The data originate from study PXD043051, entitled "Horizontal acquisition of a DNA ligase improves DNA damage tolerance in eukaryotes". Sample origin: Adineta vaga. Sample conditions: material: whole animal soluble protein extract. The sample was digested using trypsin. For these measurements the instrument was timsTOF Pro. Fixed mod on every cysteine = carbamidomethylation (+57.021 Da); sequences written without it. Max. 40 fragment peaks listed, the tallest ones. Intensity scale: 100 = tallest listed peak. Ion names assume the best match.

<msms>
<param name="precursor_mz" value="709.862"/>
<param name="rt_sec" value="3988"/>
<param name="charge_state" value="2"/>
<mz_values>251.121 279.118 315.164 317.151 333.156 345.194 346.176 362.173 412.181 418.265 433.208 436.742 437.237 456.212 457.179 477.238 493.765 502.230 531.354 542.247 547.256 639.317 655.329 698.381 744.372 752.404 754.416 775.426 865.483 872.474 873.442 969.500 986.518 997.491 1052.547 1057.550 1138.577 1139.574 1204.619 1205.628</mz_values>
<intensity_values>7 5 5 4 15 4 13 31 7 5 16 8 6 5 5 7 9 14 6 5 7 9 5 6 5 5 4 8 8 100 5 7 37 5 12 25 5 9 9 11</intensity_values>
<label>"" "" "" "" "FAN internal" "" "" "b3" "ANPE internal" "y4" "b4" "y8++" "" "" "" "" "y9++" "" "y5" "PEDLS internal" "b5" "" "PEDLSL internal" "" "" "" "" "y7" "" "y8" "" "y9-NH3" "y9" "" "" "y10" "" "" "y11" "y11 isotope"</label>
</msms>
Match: DVFANPEDLSLAK (0.99)
Mods: none; Formula: C63H99N15O22; Theoretical neutral mass: 1417.7089 Da; Matched intensity: 68%; Backbone bonds with an ion: 7 of 12; Order not fixed by the main ion series: D1-V2, E7-D8, S10-K13